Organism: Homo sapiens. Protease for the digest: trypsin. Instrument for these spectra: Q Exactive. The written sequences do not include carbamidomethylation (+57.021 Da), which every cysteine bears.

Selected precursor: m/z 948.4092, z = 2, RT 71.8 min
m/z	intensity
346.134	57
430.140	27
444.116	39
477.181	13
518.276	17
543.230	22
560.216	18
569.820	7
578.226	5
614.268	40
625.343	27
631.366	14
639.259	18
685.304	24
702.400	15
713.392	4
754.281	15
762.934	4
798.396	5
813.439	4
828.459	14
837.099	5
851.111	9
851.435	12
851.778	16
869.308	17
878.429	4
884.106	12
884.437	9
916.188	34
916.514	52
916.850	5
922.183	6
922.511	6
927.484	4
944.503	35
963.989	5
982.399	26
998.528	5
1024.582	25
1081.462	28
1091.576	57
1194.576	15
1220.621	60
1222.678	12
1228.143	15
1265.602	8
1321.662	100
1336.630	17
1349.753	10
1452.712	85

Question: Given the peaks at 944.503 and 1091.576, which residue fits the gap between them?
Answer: Gap: 147.073 | Match: phenylalanine (F) | Residue mass: 147.068

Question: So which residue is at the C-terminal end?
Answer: K, lysine.

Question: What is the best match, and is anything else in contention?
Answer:
  S(+79.97)FEMTEFNQALEEIK [99%]

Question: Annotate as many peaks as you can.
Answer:
mz,ion
346.13,b3-H3PO4
444.12,b3
477.18,b4-H3PO4
518.28,y4
578.23,b5-H3PO4
631.37,y5
702.40,y6
813.44,y7-NH3
927.48,y8-NH3
944.50,y8
1091.58,y9
1220.62,y10
1321.66,y11
1452.71,y12

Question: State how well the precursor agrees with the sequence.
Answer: Theoretical m/z = 948.4103, thus error = -1.1 ppm.

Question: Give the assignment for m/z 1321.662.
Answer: m/z 1321.662 is y11: the last 11 residues (TEFNQALEEIK), charge 1+.

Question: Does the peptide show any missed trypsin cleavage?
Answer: No missed sites.